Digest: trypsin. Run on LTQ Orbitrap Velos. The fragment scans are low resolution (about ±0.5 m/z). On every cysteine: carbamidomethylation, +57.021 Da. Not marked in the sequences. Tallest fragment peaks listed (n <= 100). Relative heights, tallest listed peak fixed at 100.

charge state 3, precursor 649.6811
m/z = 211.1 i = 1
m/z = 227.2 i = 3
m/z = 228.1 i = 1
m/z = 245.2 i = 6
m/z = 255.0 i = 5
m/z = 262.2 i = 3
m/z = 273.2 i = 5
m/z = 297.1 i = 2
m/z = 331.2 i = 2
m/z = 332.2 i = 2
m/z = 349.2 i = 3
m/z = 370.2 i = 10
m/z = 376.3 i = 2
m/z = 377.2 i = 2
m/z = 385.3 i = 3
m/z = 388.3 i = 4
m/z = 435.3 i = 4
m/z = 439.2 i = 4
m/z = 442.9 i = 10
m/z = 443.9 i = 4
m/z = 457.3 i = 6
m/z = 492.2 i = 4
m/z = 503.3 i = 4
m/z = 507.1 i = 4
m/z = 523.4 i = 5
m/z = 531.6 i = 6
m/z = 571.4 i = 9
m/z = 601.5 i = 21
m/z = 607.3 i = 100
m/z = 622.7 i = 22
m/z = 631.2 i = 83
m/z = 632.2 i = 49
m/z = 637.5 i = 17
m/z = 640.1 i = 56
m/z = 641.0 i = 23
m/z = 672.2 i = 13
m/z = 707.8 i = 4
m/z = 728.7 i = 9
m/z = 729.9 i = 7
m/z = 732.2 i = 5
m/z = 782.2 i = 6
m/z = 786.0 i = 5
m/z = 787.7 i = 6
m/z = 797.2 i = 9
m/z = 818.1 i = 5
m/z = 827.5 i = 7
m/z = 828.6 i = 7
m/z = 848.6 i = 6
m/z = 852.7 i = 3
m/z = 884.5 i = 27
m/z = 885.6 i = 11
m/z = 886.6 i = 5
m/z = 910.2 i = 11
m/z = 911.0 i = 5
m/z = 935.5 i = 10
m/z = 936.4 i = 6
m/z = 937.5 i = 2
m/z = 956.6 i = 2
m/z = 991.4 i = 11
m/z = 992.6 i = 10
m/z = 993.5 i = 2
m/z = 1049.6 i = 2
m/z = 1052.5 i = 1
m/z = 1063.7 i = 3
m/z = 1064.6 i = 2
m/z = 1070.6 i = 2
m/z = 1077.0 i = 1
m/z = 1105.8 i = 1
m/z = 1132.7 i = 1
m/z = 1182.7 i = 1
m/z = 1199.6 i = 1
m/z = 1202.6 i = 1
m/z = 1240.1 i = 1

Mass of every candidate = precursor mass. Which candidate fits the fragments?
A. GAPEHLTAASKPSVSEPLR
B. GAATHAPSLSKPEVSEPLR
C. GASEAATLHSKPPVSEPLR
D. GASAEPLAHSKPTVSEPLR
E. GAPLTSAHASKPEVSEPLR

A, which is GAPEHLTAASKPSVSEPLR.

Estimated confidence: 99%
Ion assignments: 385.3 [y3 +PLR], 601.5 [y5 +SE], 787.7 [y7 +SV], 884.5 [y8 +P], 507.1 [y9^2 +K], 672.2 [y13^2], 728.7 [y14^2 +L], 797.2 [y15^2 +H], 910.2 [y17^2 +PE], 607.3 [y17^3], 492.2 [b5], 848.6 [b9], 935.5 [b10 +S], 1063.7 [b11 +K], 782.2 [b16^2], 885.6 [y8 iso1], 936.4 [b10 iso1], 1064.6 [b11 iso1]